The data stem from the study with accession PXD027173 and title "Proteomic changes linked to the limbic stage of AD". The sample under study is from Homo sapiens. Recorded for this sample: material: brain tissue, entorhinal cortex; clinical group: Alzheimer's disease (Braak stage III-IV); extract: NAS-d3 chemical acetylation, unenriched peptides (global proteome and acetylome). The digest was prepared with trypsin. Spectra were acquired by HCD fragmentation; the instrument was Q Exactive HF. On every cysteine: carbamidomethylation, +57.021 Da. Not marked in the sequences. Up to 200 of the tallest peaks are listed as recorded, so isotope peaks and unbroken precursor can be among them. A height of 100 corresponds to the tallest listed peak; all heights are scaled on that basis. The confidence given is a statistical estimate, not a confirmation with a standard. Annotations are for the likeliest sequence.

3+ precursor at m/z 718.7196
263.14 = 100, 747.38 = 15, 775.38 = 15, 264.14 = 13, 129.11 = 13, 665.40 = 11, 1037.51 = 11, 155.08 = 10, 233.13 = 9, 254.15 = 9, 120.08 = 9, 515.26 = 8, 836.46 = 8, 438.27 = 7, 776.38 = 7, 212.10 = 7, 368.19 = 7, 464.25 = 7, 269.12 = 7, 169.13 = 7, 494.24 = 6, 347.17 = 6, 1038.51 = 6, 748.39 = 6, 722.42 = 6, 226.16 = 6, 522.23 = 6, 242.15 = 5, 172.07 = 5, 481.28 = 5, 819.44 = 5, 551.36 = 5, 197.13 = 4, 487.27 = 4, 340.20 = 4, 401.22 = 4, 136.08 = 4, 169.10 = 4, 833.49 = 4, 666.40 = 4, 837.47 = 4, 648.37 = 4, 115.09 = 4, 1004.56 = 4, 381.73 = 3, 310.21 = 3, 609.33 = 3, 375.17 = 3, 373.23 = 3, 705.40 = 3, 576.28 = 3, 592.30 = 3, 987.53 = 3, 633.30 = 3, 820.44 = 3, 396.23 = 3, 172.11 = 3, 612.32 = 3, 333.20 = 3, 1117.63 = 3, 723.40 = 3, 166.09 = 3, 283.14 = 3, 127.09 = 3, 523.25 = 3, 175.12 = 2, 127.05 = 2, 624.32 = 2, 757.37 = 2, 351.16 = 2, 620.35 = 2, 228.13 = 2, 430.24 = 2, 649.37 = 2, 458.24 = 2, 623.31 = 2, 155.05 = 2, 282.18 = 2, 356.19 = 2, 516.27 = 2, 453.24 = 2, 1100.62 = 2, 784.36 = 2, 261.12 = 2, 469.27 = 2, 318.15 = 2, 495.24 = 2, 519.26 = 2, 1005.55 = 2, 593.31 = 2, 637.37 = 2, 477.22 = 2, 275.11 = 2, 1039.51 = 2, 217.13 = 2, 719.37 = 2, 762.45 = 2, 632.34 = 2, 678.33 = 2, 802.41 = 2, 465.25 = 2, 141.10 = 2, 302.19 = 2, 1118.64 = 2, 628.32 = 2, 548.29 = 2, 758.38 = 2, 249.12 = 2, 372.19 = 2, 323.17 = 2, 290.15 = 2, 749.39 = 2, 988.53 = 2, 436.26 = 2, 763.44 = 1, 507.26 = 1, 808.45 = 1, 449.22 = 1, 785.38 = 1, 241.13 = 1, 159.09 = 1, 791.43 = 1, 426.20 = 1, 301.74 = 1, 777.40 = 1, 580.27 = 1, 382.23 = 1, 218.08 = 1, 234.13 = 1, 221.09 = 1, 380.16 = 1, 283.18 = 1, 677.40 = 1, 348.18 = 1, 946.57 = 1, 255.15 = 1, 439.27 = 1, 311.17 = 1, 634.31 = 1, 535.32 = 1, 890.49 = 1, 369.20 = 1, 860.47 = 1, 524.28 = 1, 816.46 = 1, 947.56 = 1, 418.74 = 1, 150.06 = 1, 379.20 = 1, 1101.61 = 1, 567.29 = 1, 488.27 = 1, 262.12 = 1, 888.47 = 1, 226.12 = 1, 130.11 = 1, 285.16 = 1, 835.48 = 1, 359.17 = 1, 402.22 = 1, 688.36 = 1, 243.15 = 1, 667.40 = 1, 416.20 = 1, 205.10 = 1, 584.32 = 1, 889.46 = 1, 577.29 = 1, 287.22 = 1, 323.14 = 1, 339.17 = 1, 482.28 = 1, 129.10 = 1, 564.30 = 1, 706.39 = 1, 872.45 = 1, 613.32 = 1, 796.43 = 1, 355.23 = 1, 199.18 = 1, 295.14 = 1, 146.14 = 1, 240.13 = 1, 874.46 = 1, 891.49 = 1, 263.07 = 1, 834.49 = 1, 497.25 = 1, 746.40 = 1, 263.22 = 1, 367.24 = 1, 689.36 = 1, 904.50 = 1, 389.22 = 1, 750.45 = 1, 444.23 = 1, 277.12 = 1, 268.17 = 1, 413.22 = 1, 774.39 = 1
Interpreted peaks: y1 +F 166.09, y2 +P 263.14, y3 +Y 426.20, y5 +GP 580.27, y7 +FG 784.36, y10 +PGV 1037.51, b2 +GN 172.07, b3 +P 269.12, b4 +V 368.19, b5 +L 481.28, b6 +Q 609.33, b7 +L 722.42, b8 +N 836.46, b10 +PA 1004.56, b11 +L 1117.63, b2-17 155.05, b4-17 351.16, b5-17 464.25, b6-17 592.30, b8-17 819.44, b10-17 987.53, b11-17 1100.62, a3 241.13, a4 340.20, internal PG-28 127.09, internal PA-28 141.10, internal PG 155.08, internal PA 169.10, internal PV-28 169.13, internal PV 197.13, internal FG 205.10, internal NP 212.10, internal LN 228.13, internal PY-28 233.13, internal LQ 242.15, internal PGV 254.15, internal PY 261.12, internal FGG 262.12, internal LPG 268.17, internal PAL 282.18, internal NPA 283.14, internal PVL 310.21, internal NPV 311.17, internal GPY 318.15, internal LQL 355.23, internal QLN 356.19, internal FGGP 359.17, internal LPGV 367.24, internal GGPY 375.17, internal LNPA 396.23, internal PGVF 401.22, internal PVLQ 438.27, internal PGVFG 458.24, internal LQLN 469.27, internal PGVFGG 515.26, internal PALPGV 535.32, internal PVLQL 551.36, internal PVLQLN 665.40, imm F 120.08, imm Y 136.08, internal PY-28 isotope 234.13, internal LQ isotope 243.15, internal PGV isotope 255.15, y2 isotope 264.14, b4 isotope 369.20, internal PGVF isotope 402.22, internal PVLQ isotope 439.27, b5-17 isotope 465.25, b5 isotope 482.28, internal PGVFGG isotope 516.27, b6-17 isotope 593.31, internal PVLQLN isotope 666.40, b8-17 isotope 820.44, b8 isotope 837.47, b10-17 isotope 988.53, b10 isotope 1005.55, y10 isotope 1038.51, y10 2nd isotope 1039.51, b11 isotope 1118.64
Putative IDs:
  GNPVLQLNPALPGVFGGPYPF: 99%
Formula: C104H152N24O26; Theoretical neutral mass: 2153.1310 Da; Intensity explained: 60%; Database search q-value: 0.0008; Protein match: V-type proton ATPase 116 kDa subunit a 1 (ATP6V0A1, Q93050); Position in protein: 496-516; Species: Homo sapiens; Order taken from the database: G1-N2, P9-A10, P12-V14, F15-G16, G17-P18